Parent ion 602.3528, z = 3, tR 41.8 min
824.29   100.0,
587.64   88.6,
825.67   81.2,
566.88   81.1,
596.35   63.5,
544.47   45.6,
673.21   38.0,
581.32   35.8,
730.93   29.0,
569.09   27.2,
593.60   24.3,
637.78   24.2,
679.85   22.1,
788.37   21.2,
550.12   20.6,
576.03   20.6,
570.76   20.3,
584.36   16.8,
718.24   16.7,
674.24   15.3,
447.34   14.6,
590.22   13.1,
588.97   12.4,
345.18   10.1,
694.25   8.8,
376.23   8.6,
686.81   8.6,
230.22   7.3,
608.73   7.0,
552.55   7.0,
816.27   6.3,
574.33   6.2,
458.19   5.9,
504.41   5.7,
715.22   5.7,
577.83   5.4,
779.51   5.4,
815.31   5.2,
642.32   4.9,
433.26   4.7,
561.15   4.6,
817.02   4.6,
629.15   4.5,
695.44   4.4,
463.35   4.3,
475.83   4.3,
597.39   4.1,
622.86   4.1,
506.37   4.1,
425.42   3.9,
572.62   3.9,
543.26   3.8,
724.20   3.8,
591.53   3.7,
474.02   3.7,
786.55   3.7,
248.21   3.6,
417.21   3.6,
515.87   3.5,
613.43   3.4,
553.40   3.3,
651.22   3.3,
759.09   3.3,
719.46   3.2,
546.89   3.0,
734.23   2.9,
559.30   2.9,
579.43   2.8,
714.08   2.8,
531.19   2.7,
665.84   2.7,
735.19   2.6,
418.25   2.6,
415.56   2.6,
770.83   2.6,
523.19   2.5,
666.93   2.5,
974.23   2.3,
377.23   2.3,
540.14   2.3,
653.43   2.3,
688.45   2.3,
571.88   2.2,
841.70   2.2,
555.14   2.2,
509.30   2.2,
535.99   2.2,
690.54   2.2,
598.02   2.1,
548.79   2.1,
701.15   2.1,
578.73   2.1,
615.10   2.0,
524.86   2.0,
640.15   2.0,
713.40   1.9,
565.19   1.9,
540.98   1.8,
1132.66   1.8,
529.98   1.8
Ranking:
1. [TMT6plex]-DLMEGK[TMT6plex]PEAK[TMT6plex], almost certain, 99%
Mods: a TMT 6/10/11-plex tag on the N-terminus, a TMT 6/10/11-plex tag on K6 and a TMT 6/10/11-plex tag on K10 | Calculated monoisotopic mass: 1804.0373 Da | Precursor error: -0.4 ppm | Share of listed intensity explained: 34% | Protein's organism: Mus musculus | Residues whose order the peaks leave open: G5-K6
Interpreted peaks: y1 376.23, y2 447.34, y3 576.03, y4 673.21, y6++ 544.47, y7++ 608.73, y9++ 730.93, b1 345.18, b2 458.19, b3 588.97, b4 718.24, b6++ 566.88, b8++ 679.85, a3 561.15, precursor-H2O+++ 596.35, y1 iso1 377.23

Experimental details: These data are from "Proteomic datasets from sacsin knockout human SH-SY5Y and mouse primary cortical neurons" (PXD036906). The biological material was derived from Mus musculus. For digestion, trypsin was used. For these spectra the fragmentation method was CID. Fragment tolerance: 0.5 m/z.